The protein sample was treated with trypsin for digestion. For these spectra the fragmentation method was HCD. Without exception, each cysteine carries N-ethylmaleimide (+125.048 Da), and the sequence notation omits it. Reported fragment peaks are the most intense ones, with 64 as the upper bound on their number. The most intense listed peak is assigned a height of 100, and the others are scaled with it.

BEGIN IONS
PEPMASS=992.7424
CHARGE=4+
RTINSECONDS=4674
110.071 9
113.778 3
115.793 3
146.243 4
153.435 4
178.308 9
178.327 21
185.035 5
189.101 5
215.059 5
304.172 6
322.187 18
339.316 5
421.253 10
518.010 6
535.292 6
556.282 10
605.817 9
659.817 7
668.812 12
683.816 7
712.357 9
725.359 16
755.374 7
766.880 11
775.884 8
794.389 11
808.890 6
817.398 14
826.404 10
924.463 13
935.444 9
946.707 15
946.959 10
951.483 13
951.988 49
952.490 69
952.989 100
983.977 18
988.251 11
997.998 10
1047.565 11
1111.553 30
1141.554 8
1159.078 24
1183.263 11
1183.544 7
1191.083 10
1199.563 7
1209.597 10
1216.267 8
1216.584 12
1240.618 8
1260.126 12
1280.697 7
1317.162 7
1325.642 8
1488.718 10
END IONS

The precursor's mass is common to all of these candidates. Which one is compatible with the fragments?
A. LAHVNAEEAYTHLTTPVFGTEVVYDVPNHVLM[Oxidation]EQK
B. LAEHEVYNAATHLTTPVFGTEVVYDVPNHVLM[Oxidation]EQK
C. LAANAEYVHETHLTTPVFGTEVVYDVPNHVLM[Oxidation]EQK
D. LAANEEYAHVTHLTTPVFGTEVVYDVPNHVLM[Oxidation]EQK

Answer: A, LAHVNAEEAYTHLTTPVFGTEVVYDVPNHVLM[Oxidation]EQK. For the b and y ions, the match counts are 24 for A, 19 for B, 19 for C and 19 for D.

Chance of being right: 99%
Peak labels:
immonium H: 110.071
b3-H2O: 304.172
b3: 322.187
b4: 421.253
b5: 535.292
y9^2: 556.282
y10^2: 605.817
b12-H2O^2: 659.817
b12^2: 668.812
b13^2: 725.359
b14-H2O^2: 766.880
b14^2: 775.884
y13^2: 794.389
b15-H2O^2: 817.398
b15^2: 826.404
b17^2: 924.463
b9: 935.444
y33^4: 946.707
y33^4 iso1: 946.959
parent-H2O^4: 988.251
b18^2: 997.998
y9: 1111.553
b21^2: 1141.554
y20^2: 1159.078
b22^2: 1191.083
b11: 1199.563
y21^2: 1209.597
y32^3: 1216.267
b23^2: 1240.618
y22^2: 1260.126
y11: 1325.642
y12: 1488.718